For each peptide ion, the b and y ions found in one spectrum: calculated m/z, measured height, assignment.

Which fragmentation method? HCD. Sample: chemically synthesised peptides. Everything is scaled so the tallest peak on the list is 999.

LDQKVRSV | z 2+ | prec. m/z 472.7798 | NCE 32
- 118.086 | 91 "y1",
- 205.118 | 91 "y2",
- 229.118 | 324 "b2",
- 294.695 | 39 "y5^2+",
- 357.177 | 91 "b3",
- 358.724 | 532 "y6^2+",
- 361.219 | 454 "y3",
- 370.724 | 91 "b6^2+",
- 414.240 | 130 "b7^2+",
- 416.238 | 856 "y7^2+",
- 460.288 | 999 "y4",
- 584.340 | 52 "b5",
- 588.383 | 973 "y5",
- 716.441 | 688 "y6",
- 831.468 | 636 "y7"

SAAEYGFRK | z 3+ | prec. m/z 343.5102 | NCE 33
- 147.113 | 70 "y1",
- 159.076 | 240 "b2",
- 225.645 | 20 "y3^2+",
- 230.114 | 40 "b3",
- 254.156 | 90 "y4^2+",
- 303.214 | 70 "y2",
- 335.687 | 210 "y5^2+",
- 400.208 | 20 "y6^2+",
- 435.727 | 40 "y7^2+",
- 450.282 | 100 "y3",
- 507.304 | 959 "y4",
- 670.367 | 999 "y5",
- 799.410 | 260 "y6",
- 870.447 | 40 "y7"

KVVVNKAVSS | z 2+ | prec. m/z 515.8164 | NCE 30
- 106.050 | 42 "y1",
- 193.082 | 500 "y2",
- 228.171 | 333 "b2",
- 292.150 | 62 "y3",
- 327.239 | 271 "b3",
- 370.245 | 167 "b7^2+",
- 419.779 | 354 "b8^2+",
- 426.307 | 167 "b4",
- 463.295 | 104 "b9^2+",
- 491.282 | 104 "y5",
- 540.350 | 83 "b5",
- 605.325 | 312 "y6",
- 668.445 | 104 "b6",
- 704.394 | 437 "y7",
- 739.482 | 187 "b7",
- 803.462 | 999 "y8",
- 838.551 | 291 "b8",
- 902.531 | 333 "y9"

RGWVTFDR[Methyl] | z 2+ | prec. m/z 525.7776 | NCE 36
- 189.135 | 999 "y1",
- 214.130 | 20 "b2",
- 300.666 | 20 "b5^2+",
- 304.162 | 30 "y2",
- 400.209 | 30 "b3",
- 451.230 | 40 "y3",
- 499.278 | 90 "b4",
- 552.278 | 160 "y4",
- 600.325 | 120 "b5",
- 651.346 | 140 "y5",
- 747.394 | 90 "b6",
- 837.425 | 130 "y6",
- 862.421 | 549 "b7",
- 894.447 | 260 "y7"

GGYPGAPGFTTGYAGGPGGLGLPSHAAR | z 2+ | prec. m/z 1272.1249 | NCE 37
- 175.119 | 200 "y1",
- 246.156 | 110 "y2",
- 278.114 | 80 "b3",
- 317.193 | 150 "y3",
- 432.188 | 70 "b5",
- 454.252 | 130 "y4",
- 503.225 | 140 "b6",
- 541.284 | 100 "y5",
- 638.337 | 999 "y6",
- 751.421 | 100 "y7",
- 769.397 | 40 "y17^2+",
- 808.442 | 350 "y8",
- 870.445 | 40 "y19^2+",
- 921.526 | 80 "y9",
- 978.548 | 110 "y10",
- 1021.016 | 120 "y22^2+",
- 1035.569 | 60 "y11",
- 1132.622 | 410 "y12",
- 1189.644 | 290 "y13",
- 1246.665 | 619 "y14",
- 1317.702 | 450 "y15",
- 1480.766 | 110 "y16",
- 1537.787 | 250 "y17",
- 1638.835 | 190 "y18",
- 1739.882 | 120 "y19"

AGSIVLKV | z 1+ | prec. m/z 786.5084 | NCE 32
- 216.098 | 190 "b3",
- 246.181 | 579 "y2",
- 329.182 | 879 "b4",
- 359.265 | 450 "y3",
- 428.250 | 999 "b5",
- 458.334 | 200 "y4",
- 541.334 | 230 "b6",
- 571.418 | 30 "y5",
- 658.450 | 20 "y6",
- 669.429 | 70 "b7",
- 715.471 | 10 "y7"

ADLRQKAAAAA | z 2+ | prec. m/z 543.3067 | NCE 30
- 161.092 | 100 "y2",
- 187.071 | 40 "b2",
- 232.129 | 40 "y3",
- 303.166 | 20 "y4",
- 374.203 | 10 "y5",
- 392.227 | 110 "b7^2+",
- 427.746 | 270 "b8^2+",
- 450.275 | 999 "y9^2+",
- 456.257 | 40 "b4",
- 463.264 | 400 "b9^2+",
- 498.783 | 290 "b10^2+",
- 507.788 | 100 "y10^2+",
- 584.315 | 40 "b5",
- 630.357 | 10 "y7",
- 712.410 | 70 "b6",
- 783.447 | 100 "b7",
- 854.484 | 120 "b8",
- 925.521 | 60 "b9"

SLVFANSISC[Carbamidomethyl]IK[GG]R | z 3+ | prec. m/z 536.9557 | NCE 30
- 175.119 | 180 "y1",
- 201.123 | 579 "b2",
- 300.192 | 100 "b3",
- 389.205 | 60 "y5^2+",
- 417.257 | 110 "y2",
- 489.263 | 70 "y7^2+",
- 518.297 | 30 "b5",
- 530.341 | 100 "y3",
- 546.285 | 70 "y8^2+",
- 581.803 | 160 "y9^2+",
- 632.340 | 40 "b6",
- 655.338 | 190 "y10^2+",
- 690.372 | 200 "y4",
- 704.872 | 110 "y11^2+",
- 719.372 | 40 "b7",
- 777.404 | 999 "y5",
- 890.488 | 200 "y6",
- 977.520 | 160 "y7",
- 1091.563 | 130 "y8",
- 1162.600 | 110 "y9"

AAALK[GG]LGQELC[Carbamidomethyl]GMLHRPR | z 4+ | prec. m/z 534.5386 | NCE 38
- 143.081 | 390 "b2",
- 175.119 | 100 "y1",
- 214.119 | 210 "b3",
- 272.172 | 100 "y2",
- 327.203 | 50 "b4",
- 339.712 | 30 "y5^2+",
- 428.273 | 50 "y3",
- 433.743 | 110 "y7^2+",
- 513.758 | 380 "y8^2+",
- 565.332 | 30 "y4",
- 569.341 | 30 "b5",
- 570.300 | 350 "y9^2+",
- 603.651 | 60 "y14^3+",
- 634.821 | 280 "y10^2+",
- 678.416 | 30 "y5",
- 698.850 | 110 "y11^2+",
- 727.361 | 999 "y12^2+",
- 783.903 | 869 "y13^2+",
- 866.478 | 30 "y7",
- 904.972 | 230 "y14^2+"

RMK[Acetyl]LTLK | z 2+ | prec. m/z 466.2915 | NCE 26
- 147.113 | 699 "y1",
- 260.197 | 240 "y2",
- 336.697 | 280 "b5^2+",
- 361.245 | 80 "y3",
- 474.329 | 30 "y4",
- 571.338 | 200 "b4",
- 672.386 | 739 "b5",
- 775.475 | 20 "y6",
- 785.470 | 999 "b6"

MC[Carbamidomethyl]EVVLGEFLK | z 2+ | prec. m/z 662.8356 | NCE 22
- 147.113 | 100 "y1",
- 260.197 | 40 "y2",
- 292.078 | 839 "b2",
- 407.265 | 90 "y3",
- 421.121 | 490 "b3",
- 520.189 | 509 "b4",
- 536.308 | 70 "y4",
- 593.329 | 689 "y5",
- 597.315 | 430 "y10^2+",
- 619.258 | 310 "b5",
- 706.413 | 659 "y6",
- 732.342 | 280 "b6",
- 789.363 | 40 "b7",
- 805.482 | 809 "y7",
- 904.550 | 490 "y8",
- 918.406 | 50 "b8",
- 1033.593 | 999 "y9",
- 1065.474 | 50 "b9",
- 1178.558 | 70 "b10",
- 1193.623 | 150 "y10"

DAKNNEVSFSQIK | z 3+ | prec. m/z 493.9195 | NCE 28
- 147.113 | 30 "y1",
- 187.071 | 50 "b2",
- 260.197 | 50 "y2",
- 272.130 | 30 "b5^2+",
- 311.682 | 20 "y5^2+",
- 315.166 | 20 "b3",
- 336.651 | 200 "b6^2+",
- 355.198 | 30 "y6^2+",
- 386.185 | 10 "b7^2+",
- 388.255 | 20 "y3",
- 429.209 | 20 "b4",
- 429.701 | 30 "b8^2+",
- 475.287 | 200 "y4",
- 543.252 | 140 "b5",
- 622.356 | 210 "y5",
- 647.344 | 40 "y11^2+",
- 672.295 | 549 "b6",
- 709.388 | 999 "y6",
- 771.363 | 40 "b7",
- 808.456 | 160 "y7"